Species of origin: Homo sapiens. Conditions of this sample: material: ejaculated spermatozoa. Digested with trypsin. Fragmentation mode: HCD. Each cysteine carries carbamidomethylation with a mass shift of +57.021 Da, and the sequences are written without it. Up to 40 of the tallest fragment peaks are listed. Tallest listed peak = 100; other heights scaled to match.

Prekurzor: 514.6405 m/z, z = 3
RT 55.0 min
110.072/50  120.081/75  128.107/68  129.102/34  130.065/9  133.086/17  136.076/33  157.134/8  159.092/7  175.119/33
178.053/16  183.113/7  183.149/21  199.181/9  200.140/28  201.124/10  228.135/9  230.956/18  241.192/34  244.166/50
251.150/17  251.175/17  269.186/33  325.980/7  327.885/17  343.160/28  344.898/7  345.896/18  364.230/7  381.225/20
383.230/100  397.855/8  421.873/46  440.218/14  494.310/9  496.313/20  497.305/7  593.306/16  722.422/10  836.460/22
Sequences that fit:
- [Acetyl]-LLNIPINDIIHPK, high
Modifications: acetylation on the N-terminus | Theoretical neutral mass: 1540.8977 Da | Error: +1.3 ppm | From protein: DnaJ homolog subfamily B member 13 (DNAJB13, P59910) | Position in protein: 256-268 | Residues whose order the peaks leave open: L1-L2, P5-I6, D8-I9, P12-K13
Annotation: 110.07 is immonium H | 128.11 is a1 | 129.10 is y1-H2O | 200.14 is LN-CO internal | 228.14 is LN internal | 241.19 is a2 | 244.17 is y2 | 251.15 is IH internal | 251.18 is b2-H2O | 269.19 is b2 | 343.16 is IND internal | 381.23 is y3 | 383.23 is b3 | 494.31 is y4 | 496.31 is b4 | 722.42 is y6 | 836.46 is y7